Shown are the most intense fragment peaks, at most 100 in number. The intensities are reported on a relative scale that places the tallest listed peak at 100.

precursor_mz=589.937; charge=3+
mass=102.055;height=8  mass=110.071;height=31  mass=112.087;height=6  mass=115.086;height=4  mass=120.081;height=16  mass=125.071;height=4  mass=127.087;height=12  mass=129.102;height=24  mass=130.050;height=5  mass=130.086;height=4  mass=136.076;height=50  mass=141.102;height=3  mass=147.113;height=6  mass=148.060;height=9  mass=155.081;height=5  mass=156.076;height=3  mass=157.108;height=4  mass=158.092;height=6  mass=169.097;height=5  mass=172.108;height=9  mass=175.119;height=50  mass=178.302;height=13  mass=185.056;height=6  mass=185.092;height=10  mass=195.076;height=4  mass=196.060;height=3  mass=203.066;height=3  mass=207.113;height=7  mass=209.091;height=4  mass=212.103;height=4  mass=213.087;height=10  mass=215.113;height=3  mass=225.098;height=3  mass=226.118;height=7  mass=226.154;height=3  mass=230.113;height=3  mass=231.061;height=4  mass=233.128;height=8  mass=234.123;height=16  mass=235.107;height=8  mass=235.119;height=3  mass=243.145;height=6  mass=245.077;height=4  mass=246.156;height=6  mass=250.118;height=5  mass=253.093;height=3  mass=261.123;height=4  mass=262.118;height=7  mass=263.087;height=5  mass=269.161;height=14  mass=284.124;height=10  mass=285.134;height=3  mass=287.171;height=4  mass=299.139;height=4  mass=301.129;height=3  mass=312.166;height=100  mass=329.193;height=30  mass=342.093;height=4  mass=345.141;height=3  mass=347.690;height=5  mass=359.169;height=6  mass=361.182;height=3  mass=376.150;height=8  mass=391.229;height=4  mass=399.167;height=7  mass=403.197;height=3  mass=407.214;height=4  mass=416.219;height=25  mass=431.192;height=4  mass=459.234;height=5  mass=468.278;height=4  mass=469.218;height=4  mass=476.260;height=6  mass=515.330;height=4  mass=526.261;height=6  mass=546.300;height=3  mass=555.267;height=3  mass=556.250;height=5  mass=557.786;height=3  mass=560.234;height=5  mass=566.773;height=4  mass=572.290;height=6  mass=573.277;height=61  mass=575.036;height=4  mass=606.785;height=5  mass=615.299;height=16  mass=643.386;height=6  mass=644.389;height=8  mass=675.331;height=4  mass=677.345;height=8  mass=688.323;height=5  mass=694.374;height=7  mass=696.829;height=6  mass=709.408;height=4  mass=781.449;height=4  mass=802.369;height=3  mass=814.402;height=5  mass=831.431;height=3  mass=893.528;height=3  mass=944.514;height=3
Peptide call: DPYYPWDHPEHRR, probability 0.99
Mods: none | Formula: C81H106N24O22 | Calculated mass: 1766.7914 Da | Intensity explained: 33% | Backbone bonds with an ion: 8 of 12 | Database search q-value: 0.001 | Taxon: Scylla paramamosain | Neutral mass: 1766.789 Da
Peak assignments: 175.12: y1, 136.08: Imm-Y, 110.07: Imm-H, 416.22: y6++, 615.30: y9++, 185.09: a2, 213.09: b2, 102.06: Imm-E, 376.15: b3, 677.35: y5-NH3, 694.37: y5, 399.17: int. PWD, 112.09: Imm-R-NH3, 158.09: y1-NH3, 696.83: y10++, 347.69: y5++, 606.79: y9-NH3++, 688.32: y10-NH3++, 814.40: y6-NH3, 157.11: y1-H2O, 407.21: y6-H2O++, 566.77: y8++, 195.08: b2-H2O, 468.28: y3, 831.43: y6

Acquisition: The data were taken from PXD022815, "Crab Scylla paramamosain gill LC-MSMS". Species sampled: Scylla paramamosain. Enzyme: trypsin. Setup: Orbitrap Fusion Lumos, HCD.